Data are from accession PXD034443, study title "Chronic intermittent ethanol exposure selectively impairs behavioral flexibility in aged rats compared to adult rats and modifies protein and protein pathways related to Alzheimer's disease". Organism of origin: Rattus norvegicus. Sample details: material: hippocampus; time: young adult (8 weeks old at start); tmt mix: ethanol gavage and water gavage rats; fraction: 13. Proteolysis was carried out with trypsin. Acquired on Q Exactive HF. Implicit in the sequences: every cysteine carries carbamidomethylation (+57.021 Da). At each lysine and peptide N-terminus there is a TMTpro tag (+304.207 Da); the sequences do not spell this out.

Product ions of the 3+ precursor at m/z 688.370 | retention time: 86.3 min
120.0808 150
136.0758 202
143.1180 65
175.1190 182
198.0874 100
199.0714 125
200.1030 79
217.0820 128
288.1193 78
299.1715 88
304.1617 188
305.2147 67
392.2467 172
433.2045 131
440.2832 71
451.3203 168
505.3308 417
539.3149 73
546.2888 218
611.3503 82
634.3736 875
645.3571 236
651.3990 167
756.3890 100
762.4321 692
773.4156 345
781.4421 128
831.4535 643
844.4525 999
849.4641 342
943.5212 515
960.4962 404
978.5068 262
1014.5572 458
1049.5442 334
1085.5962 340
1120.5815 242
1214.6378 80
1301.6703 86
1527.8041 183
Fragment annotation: 175.1190: y1 +R | 304.1617: y2 +E | 433.2045: y3 +E | 546.2888: y4 +L | 645.3571: y5 +V | 773.4156: y6 +Q | 844.4525: y7 +A | 943.5212: y8 +V | 1014.5572: y9 +A | 1085.5962: y10 +A | 1214.6378: y11 +E | 1301.6703: y12 +S | 392.2467: b1 +S | 505.3308: b2 +L | 634.3736: b3 +E | 762.4321: b4 +Q | 849.4641: b5 +S | 978.5068: b6 +E | 1049.5442: b7 +A | 1120.5815: b8 +A | 756.3890: y6-NH3 | 831.4535: b5-H2O | 960.4962: b6-H2O | 199.0714: int. SE-H2O | 200.1030: int. AQ | 217.0820: int. SE | 288.1193: int. SEA | 299.1715: int. VAQ | 305.2147: cleaved tag
Proposed peptide: SLEQSEAAVAQVLEER
Est. probability: 0.99
Monoisotopic mass: 2062.0867 Da
Matched intensity: 86%
Bond coverage: 15 of 15
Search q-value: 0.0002
Measured neutral mass: 2062.088 Da
Order not shown by the fragments: none